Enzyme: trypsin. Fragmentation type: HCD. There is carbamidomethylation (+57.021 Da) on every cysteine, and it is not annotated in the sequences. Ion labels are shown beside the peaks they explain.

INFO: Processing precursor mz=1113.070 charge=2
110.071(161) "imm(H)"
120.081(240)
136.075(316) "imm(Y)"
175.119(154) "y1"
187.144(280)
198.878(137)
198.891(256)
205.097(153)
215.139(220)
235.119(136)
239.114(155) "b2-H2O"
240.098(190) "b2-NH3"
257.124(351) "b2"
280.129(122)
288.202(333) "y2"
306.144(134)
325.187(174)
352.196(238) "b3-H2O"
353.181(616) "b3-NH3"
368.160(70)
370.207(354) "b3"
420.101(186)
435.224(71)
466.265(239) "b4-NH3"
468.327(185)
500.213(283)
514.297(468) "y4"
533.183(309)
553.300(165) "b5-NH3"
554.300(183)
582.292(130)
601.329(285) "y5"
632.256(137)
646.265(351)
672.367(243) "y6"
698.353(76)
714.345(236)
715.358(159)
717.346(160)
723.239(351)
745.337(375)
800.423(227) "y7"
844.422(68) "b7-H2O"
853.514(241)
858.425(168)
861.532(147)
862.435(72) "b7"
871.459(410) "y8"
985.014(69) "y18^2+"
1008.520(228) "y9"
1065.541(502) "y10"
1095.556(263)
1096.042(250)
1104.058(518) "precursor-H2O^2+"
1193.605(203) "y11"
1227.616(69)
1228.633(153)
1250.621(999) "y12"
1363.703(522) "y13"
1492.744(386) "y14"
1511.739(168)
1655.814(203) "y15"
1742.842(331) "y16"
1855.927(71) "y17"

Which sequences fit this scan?
QQLLSYELGQGHAQASPEIR - 0.99

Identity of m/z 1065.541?
The ion observed at m/z 1065.541 is y10. It represents the last 10 residues (GHAQASPEIR), charge 1+.

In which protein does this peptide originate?
SWI/SNF-related matrix-associated actin-dependent regulator of chromatin subfamily A-like protein 1 (SMARCAL1, Q9NZC9), residues 136 to 155.